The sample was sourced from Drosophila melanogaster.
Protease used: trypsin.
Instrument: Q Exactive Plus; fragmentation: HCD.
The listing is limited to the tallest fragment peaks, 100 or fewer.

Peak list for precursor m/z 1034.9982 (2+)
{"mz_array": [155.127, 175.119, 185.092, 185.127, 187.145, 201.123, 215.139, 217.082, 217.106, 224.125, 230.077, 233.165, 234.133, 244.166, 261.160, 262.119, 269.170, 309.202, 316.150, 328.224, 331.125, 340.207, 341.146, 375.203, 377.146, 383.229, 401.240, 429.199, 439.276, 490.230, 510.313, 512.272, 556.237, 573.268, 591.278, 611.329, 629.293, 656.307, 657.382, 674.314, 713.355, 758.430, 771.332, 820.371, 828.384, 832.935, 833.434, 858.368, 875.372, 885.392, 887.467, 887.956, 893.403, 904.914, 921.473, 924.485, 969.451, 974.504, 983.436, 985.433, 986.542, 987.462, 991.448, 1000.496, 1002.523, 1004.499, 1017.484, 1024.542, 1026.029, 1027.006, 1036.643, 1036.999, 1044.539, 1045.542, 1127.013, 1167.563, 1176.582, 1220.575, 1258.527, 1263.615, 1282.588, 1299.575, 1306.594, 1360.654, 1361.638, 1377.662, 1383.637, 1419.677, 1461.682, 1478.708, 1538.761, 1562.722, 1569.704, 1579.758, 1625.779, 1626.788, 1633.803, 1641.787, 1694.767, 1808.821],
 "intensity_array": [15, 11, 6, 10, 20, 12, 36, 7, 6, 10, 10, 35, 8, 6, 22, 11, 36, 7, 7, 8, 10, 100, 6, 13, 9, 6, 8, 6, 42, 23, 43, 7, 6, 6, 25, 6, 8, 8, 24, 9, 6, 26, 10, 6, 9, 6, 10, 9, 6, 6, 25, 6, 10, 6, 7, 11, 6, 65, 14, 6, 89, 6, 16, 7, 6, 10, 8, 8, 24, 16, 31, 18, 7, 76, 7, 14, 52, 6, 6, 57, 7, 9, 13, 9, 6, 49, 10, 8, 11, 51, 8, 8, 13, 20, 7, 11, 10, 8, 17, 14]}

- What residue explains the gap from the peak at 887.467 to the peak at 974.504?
  The gap is 87.037, which matches serine (S), residue mass 87.032.

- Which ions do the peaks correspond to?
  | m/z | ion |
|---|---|
| 155.127 | y1 |
| 269.170 | y2 |
| 340.207 | y3 |
| 439.276 | y4 |
| 510.313 | y5 |
| 657.382 | y6 |
| 758.430 | y7 |
| 887.467 | y8 |
| 974.504 | y9 |
| 1045.542 | y10 |
| 1176.582 | y11 |
| 1263.615 | y12 |
| 1377.662 | y13 |
| 1478.708 | y14 |
| 1579.758 | y15 |
| 1694.767 | y16 |
| 1808.821 | y17 |
| 904.914 | y17++ |
| 261.160 | b2 |
| 375.203 | b3 |
| 490.230 | b4 |
| 591.278 | b5 |
| 893.403 | b8 |
| 1461.682 | y14-NH3 |
| 1562.722 | y15-NH3 |
| 969.451 | y18-H2O++ |
| 573.268 | b5-H2O |
| 674.314 | b6-H2O |
| 233.165 | a2 |
| 217.082 | int DT |
| 230.077 | int ND |
| 262.119 | int FN |
| 331.125 | int NDT |
| 377.146 | int FND |

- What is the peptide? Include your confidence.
  LFNDTTNSMASETFAVANK(+8)
Probability: 0.99
Not ruled out: none found

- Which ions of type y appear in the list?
  y1, y2, y3, y4, y5, y6, y7, y8, y9, y10, y11, y12, y13, y14, y15, y16 and y17.

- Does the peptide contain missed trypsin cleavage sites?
  Missed cleavages: none.